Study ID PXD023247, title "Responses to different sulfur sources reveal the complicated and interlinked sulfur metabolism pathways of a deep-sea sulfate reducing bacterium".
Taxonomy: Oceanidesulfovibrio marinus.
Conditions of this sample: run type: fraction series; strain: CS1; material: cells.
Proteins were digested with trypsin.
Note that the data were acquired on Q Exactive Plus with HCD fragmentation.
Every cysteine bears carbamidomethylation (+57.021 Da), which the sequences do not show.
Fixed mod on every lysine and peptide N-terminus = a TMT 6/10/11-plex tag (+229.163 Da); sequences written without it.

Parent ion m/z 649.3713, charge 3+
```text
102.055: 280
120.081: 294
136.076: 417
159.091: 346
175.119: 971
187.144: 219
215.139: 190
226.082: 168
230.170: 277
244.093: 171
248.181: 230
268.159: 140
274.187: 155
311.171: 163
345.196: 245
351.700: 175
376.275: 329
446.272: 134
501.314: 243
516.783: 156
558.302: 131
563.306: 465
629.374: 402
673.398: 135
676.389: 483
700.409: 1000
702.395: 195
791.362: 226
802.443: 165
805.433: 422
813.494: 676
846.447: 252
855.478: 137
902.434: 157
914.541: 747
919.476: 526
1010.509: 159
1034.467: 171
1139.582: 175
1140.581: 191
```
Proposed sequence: M(ox)SVLENLTIAQQVVR (99%)
Mods: oxidation on M1 | Elemental formula: C81[13C]4H149N22[15N]O26S | Calculated monoisotopic mass: 1945.0869 Da | Mass error: +2.6 ppm | Matched intensity: 62% | Bond coverage: 11 of 14 | Protein match: Amino acid ABC transporter ATP-binding protein (DQK91_19220, A0A6P1ZD02) | Location: 95-109 | Order taken from the database: M1-V3, Q12-V13
Explained peaks: {"175.119": "y1", "274.187": "y2", "501.314": "y4", "629.374": "y5", "700.409": "y6", "813.494": "y7", "914.541": "y8", "563.306": "b3", "676.389": "b4", "805.433": "b5", "919.476": "b6", "855.478": "b6-CH4SO", "187.144": "int LT-CO", "215.139": "int LT", "226.082": "int EN-H2O", "244.093": "int EN", "102.055": "immonium E", "230.170": "whole tag"}